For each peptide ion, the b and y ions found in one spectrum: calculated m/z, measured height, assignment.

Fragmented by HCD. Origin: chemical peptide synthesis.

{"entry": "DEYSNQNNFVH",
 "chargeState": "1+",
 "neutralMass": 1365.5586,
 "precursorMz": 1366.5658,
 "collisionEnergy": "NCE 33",
 "peaks": {"156.077": [100, "y1"], "245.077": [20, "b2"], "255.145": [29, "y2"], "402.214": [30, "y3"], "408.140": [27, "b3"], "495.172": [13, "b4"], "516.257": [35, "y4"], "609.215": [16, "b5"], "630.299": [30, "y5"], "737.274": [26, "b6"], "758.358": [10, "y6"], "851.317": [25, "b7"], "872.401": [12, "y7"], "959.433": [14, "y8"], "965.360": [18, "b8"], "1112.428": [31, "b9"], "1122.496": [6, "y9"], "1251.539": [5, "y10"]}}

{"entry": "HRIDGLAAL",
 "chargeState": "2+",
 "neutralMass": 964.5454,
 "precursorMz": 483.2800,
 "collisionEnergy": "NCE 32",
 "peaks": {"132.102": [44, "y1"], "203.139": [39, "y2"], "261.643": [2, "b4^2"], "274.176": [2, "y3"], "290.154": [11, "b5^2"], "294.167": [5, "b2"], "346.696": [53, "b6^2"], "382.214": [97, "b7^2"], "407.251": [1, "b3"], "417.733": [20, "b8^2"], "522.278": [19, "b4"], "579.300": [26, "b5"], "692.384": [71, "b6"], "763.421": [100, "b7"], "828.494": [2, "y8"], "834.458": [34, "b8"]}}

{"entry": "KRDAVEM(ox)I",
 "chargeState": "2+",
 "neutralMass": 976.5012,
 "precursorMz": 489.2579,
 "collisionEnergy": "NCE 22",
 "peaks": {"132.102": [6, "y1"], "279.137": [25, "y2"], "285.203": [3, "b2"], "350.193": [4, "b6^2"], "400.230": [5, "b3"], "408.180": [8, "y3"], "423.711": [100, "b7^2"], "570.336": [24, "b5"], "699.378": [32, "b6"], "846.414": [9, "b7"], "849.413": [4, "y7"]}}

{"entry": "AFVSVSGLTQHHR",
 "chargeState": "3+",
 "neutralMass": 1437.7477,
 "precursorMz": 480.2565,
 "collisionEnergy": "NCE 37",
 "peaks": {"175.119": [34, "y1"], "219.113": [62, "b2"], "312.178": [32, "y2"], "339.675": [14, "y5^2"], "396.217": [6, "y6^2"], "424.728": [17, "y7^2"], "449.237": [28, "y3"], "468.244": [48, "y8^2"], "517.778": [13, "y9^2"], "561.294": [24, "y10^2"], "577.295": [21, "y4"], "610.828": [9, "y11^2"], "678.343": [59, "y5"], "791.427": [16, "y6"], "848.449": [29, "y7"], "935.481": [100, "y8"], "1034.549": [12, "y9"], "1121.581": [7, "y10"]}}

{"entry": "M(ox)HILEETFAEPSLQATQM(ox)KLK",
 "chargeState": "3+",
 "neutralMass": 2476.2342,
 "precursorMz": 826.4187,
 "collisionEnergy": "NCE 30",
 "peaks": {"147.113": [30, "y1"], "260.197": [7, "y2"], "285.102": [56, "b2"], "388.292": [4, "y3"], "398.186": [64, "b3"], "435.705": [17, "b7^2"], "509.239": [14, "b8^2"], "511.270": [15, "b4"], "538.810": [6, "y9^2"], "544.758": [7, "b9^2"], "609.279": [5, "b10^2"], "630.853": [100, "y11^2"], "640.312": [19, "b5"], "764.433": [21, "y6"], "769.355": [27, "b6"], "835.471": [46, "y7"], "870.403": [40, "b7"], "919.472": [5, "y16^2"], "963.529": [35, "y8"], "983.993": [8, "y17^2"], "1017.471": [28, "b8"], "1040.535": [8, "y18^2"], "1076.613": [15, "y9"], "1088.508": [50, "b9"], "1163.645": [17, "y10"], "1217.551": [46, "b10"], "1260.698": [79, "y11"]}}

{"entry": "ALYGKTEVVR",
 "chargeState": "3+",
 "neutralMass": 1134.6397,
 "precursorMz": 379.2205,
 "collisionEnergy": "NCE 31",
 "peaks": {"175.119": [16, "y1"], "185.128": [11, "b2"], "274.187": [7, "y2"], "366.224": [9, "y6^2"], "373.256": [15, "y3"], "394.735": [19, "y7^2"], "476.267": [16, "y8^2"], "502.298": [27, "y4"], "603.346": [100, "y5"], "731.441": [13, "y6"], "788.462": [43, "y7"], "951.526": [4, "y8"]}}